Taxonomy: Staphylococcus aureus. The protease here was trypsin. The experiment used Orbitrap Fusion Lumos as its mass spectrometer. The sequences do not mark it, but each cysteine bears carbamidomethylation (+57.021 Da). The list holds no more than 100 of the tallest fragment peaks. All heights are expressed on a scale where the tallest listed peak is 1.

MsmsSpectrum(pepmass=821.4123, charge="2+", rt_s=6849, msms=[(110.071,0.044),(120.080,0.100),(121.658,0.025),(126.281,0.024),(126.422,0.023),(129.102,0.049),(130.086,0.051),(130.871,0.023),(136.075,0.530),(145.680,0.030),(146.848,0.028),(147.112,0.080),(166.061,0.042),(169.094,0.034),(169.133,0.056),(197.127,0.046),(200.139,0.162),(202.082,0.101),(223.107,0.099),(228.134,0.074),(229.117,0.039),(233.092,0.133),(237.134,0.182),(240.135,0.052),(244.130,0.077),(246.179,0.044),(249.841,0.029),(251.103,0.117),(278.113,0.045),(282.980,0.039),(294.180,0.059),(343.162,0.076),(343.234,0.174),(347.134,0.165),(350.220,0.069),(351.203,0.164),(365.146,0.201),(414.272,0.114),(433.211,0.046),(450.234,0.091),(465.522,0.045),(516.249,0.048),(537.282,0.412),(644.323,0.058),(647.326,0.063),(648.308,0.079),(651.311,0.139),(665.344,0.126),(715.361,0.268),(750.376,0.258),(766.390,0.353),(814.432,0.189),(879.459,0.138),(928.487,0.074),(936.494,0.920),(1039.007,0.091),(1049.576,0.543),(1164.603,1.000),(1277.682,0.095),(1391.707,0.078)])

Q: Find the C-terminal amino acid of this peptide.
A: Lysine, i.e. K.

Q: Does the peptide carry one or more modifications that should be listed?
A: No modification to report.

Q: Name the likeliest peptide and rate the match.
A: YSNIDLGLTQWGFK, probability 90%

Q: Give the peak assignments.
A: 147.112 (y1), 294.180 (y2), 351.203 (y3), 537.282 (y4), 665.344 (y5), 766.390 (y6), 879.459 (y7), 936.494 (y8), 1049.576 (y9), 1164.603 (y10), 1277.682 (y11), 251.103 (b2), 365.146 (b3), 129.102 (y1-18), 130.086 (y1-17), 648.308 (y5-17), 233.092 (b2-18), 347.134 (b3-18), 223.107 (a2), 200.139 (NI-28 internal), 202.082 (SN internal), 228.134 (NI internal), 229.117 (ID internal), 343.162 (NID internal), 120.080 (immonium F), 136.075 (immonium Y)

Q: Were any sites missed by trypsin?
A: No, none.

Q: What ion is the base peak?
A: m/z 1164.603, ion y10, the last 10 residues (DLGLTQWGFK), charge 1+.